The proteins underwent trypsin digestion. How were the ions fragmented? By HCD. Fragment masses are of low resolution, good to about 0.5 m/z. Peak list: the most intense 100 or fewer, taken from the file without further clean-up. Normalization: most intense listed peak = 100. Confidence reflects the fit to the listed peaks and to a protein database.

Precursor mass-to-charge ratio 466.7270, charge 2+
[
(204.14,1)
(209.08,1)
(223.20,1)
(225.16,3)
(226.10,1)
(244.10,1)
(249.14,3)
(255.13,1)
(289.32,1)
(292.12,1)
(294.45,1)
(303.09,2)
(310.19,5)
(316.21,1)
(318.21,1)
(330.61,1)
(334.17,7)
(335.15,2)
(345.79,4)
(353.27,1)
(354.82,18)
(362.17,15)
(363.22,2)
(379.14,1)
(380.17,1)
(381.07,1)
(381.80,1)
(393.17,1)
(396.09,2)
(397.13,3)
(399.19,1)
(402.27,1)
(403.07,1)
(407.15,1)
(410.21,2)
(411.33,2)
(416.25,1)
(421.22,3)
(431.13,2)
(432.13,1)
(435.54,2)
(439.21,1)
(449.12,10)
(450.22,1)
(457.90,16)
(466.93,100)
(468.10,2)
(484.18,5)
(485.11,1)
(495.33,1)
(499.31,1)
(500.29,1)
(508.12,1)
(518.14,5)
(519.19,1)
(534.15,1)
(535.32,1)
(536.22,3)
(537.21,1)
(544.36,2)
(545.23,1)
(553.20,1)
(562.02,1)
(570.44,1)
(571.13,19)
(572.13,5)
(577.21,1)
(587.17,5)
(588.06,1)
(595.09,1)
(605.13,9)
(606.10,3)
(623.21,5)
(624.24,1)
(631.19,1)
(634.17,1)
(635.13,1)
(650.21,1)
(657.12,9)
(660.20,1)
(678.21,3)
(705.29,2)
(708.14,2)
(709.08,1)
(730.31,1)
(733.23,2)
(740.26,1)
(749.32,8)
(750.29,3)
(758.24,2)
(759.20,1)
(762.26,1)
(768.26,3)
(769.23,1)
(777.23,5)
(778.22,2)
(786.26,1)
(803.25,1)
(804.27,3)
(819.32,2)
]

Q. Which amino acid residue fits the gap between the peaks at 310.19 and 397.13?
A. The distance between the peaks is 86.94, which fits the residue mass of serine (S), 87.03.

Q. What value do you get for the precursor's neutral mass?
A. Result 931.439 Da; calc: (m/z − 1.00728) × 2.

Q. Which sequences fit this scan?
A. (-17.03)-QLHSSSYK, probability 0.99

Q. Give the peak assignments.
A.
225.16 → b2
292.12 → y2-H2O
310.19 → y2
334.17 → a3
354.82 → y6++
362.17 → b3
363.22 → b3 isotope
379.14 → y3-H2O
380.17 → y3-NH3
397.13 → y3
431.13 → b4-H2O
449.12 → b4
450.22 → b4 isotope
457.90 → p-H2O++
484.18 → y4
485.11 → y4 isotope
518.14 → b5-H2O
536.22 → b5
537.21 → b5 isotope
553.20 → y5-H2O
571.13 → y5
572.13 → y5 isotope
623.21 → b6
624.24 → b6 isotope
708.14 → y6
709.08 → y6 isotope
768.26 → b7-H2O
786.26 → b7

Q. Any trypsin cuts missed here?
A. Zero.

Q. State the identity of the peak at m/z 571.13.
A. mz=571.13; ion=y5; description=the last 5 residues (SSSYK), charge 1+

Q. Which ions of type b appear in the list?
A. b2, b3, b4, b5, b6 and b7.

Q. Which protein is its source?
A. Ferric uptake regulation protein (fur, P54574), residues 11 to 18.